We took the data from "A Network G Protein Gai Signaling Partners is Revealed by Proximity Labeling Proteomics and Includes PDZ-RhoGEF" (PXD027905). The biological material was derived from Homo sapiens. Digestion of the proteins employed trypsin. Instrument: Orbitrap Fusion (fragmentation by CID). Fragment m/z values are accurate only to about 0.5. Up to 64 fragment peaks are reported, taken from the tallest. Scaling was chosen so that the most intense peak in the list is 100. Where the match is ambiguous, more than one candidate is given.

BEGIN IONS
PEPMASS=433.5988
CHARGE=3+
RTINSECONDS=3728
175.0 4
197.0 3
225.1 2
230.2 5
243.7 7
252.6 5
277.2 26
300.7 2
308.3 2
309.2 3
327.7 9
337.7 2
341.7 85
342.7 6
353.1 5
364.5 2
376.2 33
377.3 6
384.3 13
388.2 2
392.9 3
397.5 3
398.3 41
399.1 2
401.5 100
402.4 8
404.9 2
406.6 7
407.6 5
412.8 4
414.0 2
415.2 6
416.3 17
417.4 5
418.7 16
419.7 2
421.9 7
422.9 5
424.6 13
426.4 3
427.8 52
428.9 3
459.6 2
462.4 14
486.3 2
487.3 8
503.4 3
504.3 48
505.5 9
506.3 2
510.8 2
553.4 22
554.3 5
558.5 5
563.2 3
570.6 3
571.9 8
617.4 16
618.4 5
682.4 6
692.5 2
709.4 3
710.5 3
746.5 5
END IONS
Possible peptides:
1) (+229.16)-SVHELQK(+229.16): fairly confident
PTMs: a TMT 6/10/11-plex tag on the N-terminus and a TMT 6/10/11-plex tag on K7 | Elemental formula: C52[13C]8H101N13[15N]2O16 | Bond coverage: 5 of 6 | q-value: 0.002 | Protein: Putative uncharacterized protein MYH16 (MYH16, Q9H6N6) | Location: 685-691 | Residues whose order the peaks leave open: S1-V2
Assignments: 341.7 is b4++; 427.8 is precursor-H2O+++; 504.3 is y2; 398.3 is b5++; 376.2 is y1; 277.2 is b3++; 553.4 is b3; 416.3 is b2; 617.4 is y3; 462.4 is b6++; 505.5 is y2 M+1; 487.3 is y2-NH3; 377.3 is y1 M+1; 682.4 is b4; 618.4 is y3 M+1; 554.3 is b3 M+1; 746.5 is y4; 417.4 is b2 M+1; 486.3 is y2-H2O